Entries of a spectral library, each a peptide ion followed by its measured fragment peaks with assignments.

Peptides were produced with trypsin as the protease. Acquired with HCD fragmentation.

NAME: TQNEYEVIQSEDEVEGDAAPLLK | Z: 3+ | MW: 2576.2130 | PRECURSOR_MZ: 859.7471
m/z,Relative intensity,Ion
147.113,7,y1+
183.149,7,internal-PL-CO
211.144,13,internal-PL
217.082,8,internal-SE
230.114,14,b2+
242.150,9,internal-IQ
244.093,10,internal-NE
245.076,18,internal-ED
260.197,20,y2+
324.228,9,internal-PLL
327.132,6,b3-NH3+
332.108,8,internal-SED
344.153,8,b3+
355.126,7,
407.158,7,internal-NEY
443.140,9,
461.152,9,internal-SEDE
470.333,100,y4+
473.200,13,b4+
536.200,7,internal-NEYE
541.372,17,y5+
589.209,9,
612.407,18,y6+
635.266,7,
636.259,8,b5+
727.437,9,y7+
747.296,8,b6-H2O+
748.277,8,b6-NH3+
765.303,15,b6+
784.456,55,y8+
846.362,10,b7-H2O+
847.354,16,b7-NH3+
864.371,28,b7+
895.489,7,y9-H2O+
913.499,49,y9+
977.459,12,b8+
1012.572,16,y10+
1209.578,9,
1256.644,10,y12+
1472.707,11,y14+
//
Posterior probability: 99%